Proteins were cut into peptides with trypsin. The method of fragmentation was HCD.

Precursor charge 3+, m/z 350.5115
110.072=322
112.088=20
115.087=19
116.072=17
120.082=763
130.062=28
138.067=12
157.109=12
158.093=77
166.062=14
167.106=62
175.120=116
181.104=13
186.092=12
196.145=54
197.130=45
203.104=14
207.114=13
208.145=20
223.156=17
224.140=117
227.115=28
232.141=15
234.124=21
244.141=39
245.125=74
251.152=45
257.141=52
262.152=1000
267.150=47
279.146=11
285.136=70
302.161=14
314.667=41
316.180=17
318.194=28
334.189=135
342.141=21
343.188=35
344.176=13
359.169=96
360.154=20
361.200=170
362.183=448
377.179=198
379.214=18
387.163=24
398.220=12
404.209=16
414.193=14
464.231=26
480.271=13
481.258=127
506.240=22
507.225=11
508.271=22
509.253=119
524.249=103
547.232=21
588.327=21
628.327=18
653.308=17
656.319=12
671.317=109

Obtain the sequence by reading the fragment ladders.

The precursor, m/z 350.5115 with charge state 3+, has neutral mass 1048.513 Da.

y series | from C-terminus | start H2O + H+ (19.018):
y1 175.120: +156.102 = R
y2 262.152: +87.032 = S
y3 377.179: +115.027 = D
y4 524.249: +147.070 = F
y5 671.317: +147.068 = F
From the final y ion to the full peptide (MH+): 378.20 = a gap, left open

Result: <gap 378.20>FFDSR, incomplete where a mass is shown.

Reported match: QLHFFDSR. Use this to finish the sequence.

378.20 Da is QLH, whose residues add up to 378.202.
Whole peptide: calculated 1048.509 Da, measured 1048.513.

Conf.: 0.99
Identified fragments: y1 (175.120) | y2 (262.152) | y3 (377.179) | y4 (524.249) | y5 (671.317) | b3 (379.214) | y1-H2O (157.109) | y1-NH3 (158.093) | y2-H2O (244.141) | y2-NH3 (245.125) | y3-H2O (359.169) | y3-NH3 (360.154) | y4-H2O (506.240) | y4-NH3 (507.225) | y5-H2O (653.308) | b2-H2O (224.140) | b3-H2O (361.200) | b3-NH3 (362.183) | b3-H2O²⁺ (181.104) | b4-H2O (508.271) | b4-NH3 (509.253) | b5-NH3 (656.319) | int(LH-CO) (223.156) | int(LH) (251.152) | int(HF-CO) (257.141) | int(HF) (285.136) | int(LHF) (398.220) | int(HFFD) (547.232) | imm. H (110.072) | imm. R-NH3 (112.088) | imm. F (120.082)